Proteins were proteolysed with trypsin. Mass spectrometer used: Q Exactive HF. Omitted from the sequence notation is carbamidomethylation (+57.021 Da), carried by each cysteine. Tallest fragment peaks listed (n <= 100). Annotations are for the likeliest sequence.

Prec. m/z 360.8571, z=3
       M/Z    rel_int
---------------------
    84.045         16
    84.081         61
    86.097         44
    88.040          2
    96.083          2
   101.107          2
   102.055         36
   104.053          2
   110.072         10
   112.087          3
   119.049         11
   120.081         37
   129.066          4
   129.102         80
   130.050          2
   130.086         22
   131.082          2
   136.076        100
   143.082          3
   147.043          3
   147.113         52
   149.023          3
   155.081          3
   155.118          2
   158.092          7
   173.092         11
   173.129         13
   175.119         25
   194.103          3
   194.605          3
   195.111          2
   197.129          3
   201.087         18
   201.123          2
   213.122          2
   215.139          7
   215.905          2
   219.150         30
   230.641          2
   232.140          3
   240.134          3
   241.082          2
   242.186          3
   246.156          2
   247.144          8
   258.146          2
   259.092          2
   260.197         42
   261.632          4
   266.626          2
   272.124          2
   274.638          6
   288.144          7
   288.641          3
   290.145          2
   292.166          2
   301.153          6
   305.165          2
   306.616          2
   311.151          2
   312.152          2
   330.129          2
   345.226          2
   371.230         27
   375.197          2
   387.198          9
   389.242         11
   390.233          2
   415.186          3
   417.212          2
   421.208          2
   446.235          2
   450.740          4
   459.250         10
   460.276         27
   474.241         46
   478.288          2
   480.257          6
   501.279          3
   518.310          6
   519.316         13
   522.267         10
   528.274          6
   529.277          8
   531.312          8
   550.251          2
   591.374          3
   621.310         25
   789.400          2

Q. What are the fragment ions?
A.
147.113  y1 +K
260.197  y2 +L
389.242  y3 +E
460.276  y4 +A
230.641  y4²⁺
531.312  y5 +A
789.400  y7 +EE
459.250  y8²⁺ +K
292.166  b2 +YK
421.208  b3 +E
550.251  b4 +E
311.151  b5²⁺ +A
129.102  y1-H2O
130.086  y1-NH3
242.186  y2-H2O
371.230  y3-H2O
450.740  y8-NH3²⁺
266.626  b4-H2O²⁺
272.124  int. EAA
330.129  int. EEA
84.045  immonium E-H2O
84.081  immonium K-NH3
86.097  immonium L/I
101.107  immonium K
102.055  immonium E
136.076  immonium Y

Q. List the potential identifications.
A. YKEEAAELK (99%)

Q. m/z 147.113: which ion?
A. The peak at m/z 147.113 is assigned to y1, which represents the last residue (K), charge 1+.